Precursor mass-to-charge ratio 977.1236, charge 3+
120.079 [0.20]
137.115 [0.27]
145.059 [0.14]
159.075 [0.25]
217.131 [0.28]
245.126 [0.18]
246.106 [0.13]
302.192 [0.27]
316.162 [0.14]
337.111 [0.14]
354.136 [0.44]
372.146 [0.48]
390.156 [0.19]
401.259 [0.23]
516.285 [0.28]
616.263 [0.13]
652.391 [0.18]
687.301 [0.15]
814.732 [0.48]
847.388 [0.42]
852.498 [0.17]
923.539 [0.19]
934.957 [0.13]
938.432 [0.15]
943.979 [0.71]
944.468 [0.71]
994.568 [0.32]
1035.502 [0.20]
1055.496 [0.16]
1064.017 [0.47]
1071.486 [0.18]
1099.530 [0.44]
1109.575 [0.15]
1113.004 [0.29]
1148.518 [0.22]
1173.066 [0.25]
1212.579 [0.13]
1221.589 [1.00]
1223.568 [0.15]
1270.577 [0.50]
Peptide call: TGSGSPFAGNS(+79.97)PAR(+10.01)EGEQDAASLK(+8.01)DVFK(+8.01) 0.99
PTMs: phosphorylation on S11, a heavy SILAC label on R14, a heavy SILAC label on K24 and a heavy SILAC label on K28
Formula: C102[13C]18H188N27[15N]8O47P
Theoretical neutral mass: 2928.3501 Da
Bond coverage: 14 of 27
From protein: Zinc finger CCCH domain-containing protein 4 (ZC3H4, Q9UPT8)
Residues: 1265-1292
Precursor neutral mass: 2928.349 Da
Order not shown by the fragments: T1-G2, G4-S5, P6-F7, G9-S11, P12-Q18, S22-L23, F27-K28
Assignments: 120.079 -> Imm-F; 137.115 -> y1-H2O; 145.059 -> internal GS; 159.075 -> b2; 217.131 -> internal PF-CO; 245.126 -> internal PF; 246.106 -> b3; 302.192 -> y2; 316.162 -> internal PFA; 372.146 -> b5-H2O; 390.156 -> b5; 401.259 -> y3; 516.285 -> y4; 616.263 -> b7-H2O; 652.391 -> y5; 687.301 -> b8-H2O; 852.498 -> y7; 923.539 -> y8; 934.957 -> y17-H2O^2+; 943.979 -> y17^2+; 944.468 -> precursor-H3PO4^3+; 994.568 -> y9; 1035.502 -> y19-H3PO4^2+; 1064.017 -> y20-H3PO4^2+; 1099.530 -> y21-H3PO4^2+; 1109.575 -> y10; 1113.004 -> y20^2+; 1148.518 -> y21^2+; 1173.066 -> y22-H3PO4^2+; 1221.589 -> y23-H3PO4^2+; 1270.577 -> y23^2+

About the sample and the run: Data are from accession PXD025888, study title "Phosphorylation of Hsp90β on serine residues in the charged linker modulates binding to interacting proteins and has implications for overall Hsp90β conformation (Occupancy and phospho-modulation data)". The analysed material came from Homo sapiens. The peptides were measured on Orbitrap Fusion.